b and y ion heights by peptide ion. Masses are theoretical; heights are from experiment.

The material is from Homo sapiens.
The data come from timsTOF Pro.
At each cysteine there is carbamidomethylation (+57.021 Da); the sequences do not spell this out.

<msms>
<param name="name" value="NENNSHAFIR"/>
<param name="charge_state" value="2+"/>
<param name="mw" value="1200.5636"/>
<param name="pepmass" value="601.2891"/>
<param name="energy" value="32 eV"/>
<productMz>358.136 472.179 506.309 643.367 696.270 730.399 844.442 914.375 958.485</productMz>
<height>789 799 925 704 999 704 442 536 904</height>
<ann>"b3" "b4" "y4" "y5" "b6" "y6" "y7" "b8" "y8"</ann>
</msms>

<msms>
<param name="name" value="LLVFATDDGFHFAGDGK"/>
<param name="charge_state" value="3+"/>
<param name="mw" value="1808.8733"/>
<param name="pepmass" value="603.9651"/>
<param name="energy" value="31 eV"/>
<productMz>227.175 326.244 366.177 376.183 447.220 468.222 525.736 594.288 633.773 669.292 731.347 742.826 878.416 932.472 935.437 1050.464 1165.491 1583.713</productMz>
<height>999 227 690 340 540 221 330 324 618 633 391 551 433 160 216 371 505 124</height>
<ann>"b2" "b3" "y7++" "y4" "y5" "y9++" "y10++" "y6" "y12++" "y13++" "y7" "y14++" "y8" "b9" "y9" "y10" "y11" "y15"</ann>
</msms>

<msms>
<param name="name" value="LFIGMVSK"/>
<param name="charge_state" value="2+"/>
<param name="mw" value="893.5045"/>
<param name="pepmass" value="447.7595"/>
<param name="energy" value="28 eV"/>
<productMz>234.145 261.160 333.213 464.254 521.275 634.359 781.428</productMz>
<height>666 559 505 416 826 999 291</height>
<ann>"y2" "b2" "y3" "y4" "y5" "y6" "y7"</ann>
</msms>